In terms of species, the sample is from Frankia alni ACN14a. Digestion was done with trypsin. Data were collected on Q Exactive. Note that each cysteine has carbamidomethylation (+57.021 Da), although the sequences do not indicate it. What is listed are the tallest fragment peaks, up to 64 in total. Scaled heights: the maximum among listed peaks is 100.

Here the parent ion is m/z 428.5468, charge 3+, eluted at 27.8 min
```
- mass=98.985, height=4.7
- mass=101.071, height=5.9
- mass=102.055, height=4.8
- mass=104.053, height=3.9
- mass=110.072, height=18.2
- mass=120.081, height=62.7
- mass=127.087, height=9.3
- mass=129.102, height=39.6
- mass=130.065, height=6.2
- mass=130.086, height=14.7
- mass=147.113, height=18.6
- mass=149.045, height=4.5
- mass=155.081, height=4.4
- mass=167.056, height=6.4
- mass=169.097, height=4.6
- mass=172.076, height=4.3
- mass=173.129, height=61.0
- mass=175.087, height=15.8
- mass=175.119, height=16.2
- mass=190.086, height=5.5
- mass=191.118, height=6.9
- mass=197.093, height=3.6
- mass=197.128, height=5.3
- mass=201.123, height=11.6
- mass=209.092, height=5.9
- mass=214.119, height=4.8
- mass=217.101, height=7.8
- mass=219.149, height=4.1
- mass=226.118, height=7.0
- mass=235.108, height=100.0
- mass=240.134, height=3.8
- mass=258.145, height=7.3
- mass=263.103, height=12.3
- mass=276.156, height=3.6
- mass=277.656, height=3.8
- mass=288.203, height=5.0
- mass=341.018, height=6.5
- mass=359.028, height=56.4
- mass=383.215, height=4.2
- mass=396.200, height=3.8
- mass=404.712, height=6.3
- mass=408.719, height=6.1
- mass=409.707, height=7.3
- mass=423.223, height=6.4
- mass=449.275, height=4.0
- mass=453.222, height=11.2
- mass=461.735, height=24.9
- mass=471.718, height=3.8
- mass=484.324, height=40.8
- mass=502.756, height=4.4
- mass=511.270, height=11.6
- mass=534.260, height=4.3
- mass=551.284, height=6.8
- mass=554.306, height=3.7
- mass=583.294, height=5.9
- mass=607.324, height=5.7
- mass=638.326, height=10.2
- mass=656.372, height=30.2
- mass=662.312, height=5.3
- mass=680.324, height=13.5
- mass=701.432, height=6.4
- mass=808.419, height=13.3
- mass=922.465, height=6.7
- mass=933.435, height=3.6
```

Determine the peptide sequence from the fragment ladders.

For precursor m/z 428.5468 and charge 3+: neutral mass 1282.619 Da.

With water plus a proton (19.018) as the starting point, the y ladder from the C-terminus reads:
y1 147.113: +128.095 = K
y2 276.156: +129.043 = E
y3 423.223: +147.067 = F
y4 551.284: +128.061 = Q
y5 680.324: +129.040 = E
y6 808.419: +128.095 = K
y7 922.465: +114.046 = N
From the last y ion up to MH+: 361.16 = residues left unassigned

So far the sequence reads (361.16 Da)NKEQFEK, with masses in place of the unread parts.

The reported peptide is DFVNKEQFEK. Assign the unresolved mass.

361.16 = DFV (calculated 361.164)
The whole peptide comes to 1282.619 Da, against 1282.619 measured.

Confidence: very high
Fragment annotation:
147.11  y1
276.16  y2
423.22  y3
551.28  y4
680.32  y5
808.42  y6
404.71  y6++
922.47  y7
461.74  y7++
511.27  y8++
263.10  b2
129.10  y1-H2O
130.09  y1-NH3
258.15  y2-H2O
534.26  y4-NH3
662.31  y5-H2O
396.20  y6-NH3++
453.22  y7-NH3++
502.76  y8-NH3++
235.11  a2
214.12  int. VN
101.07  imm Q
102.06  imm E
120.08  imm F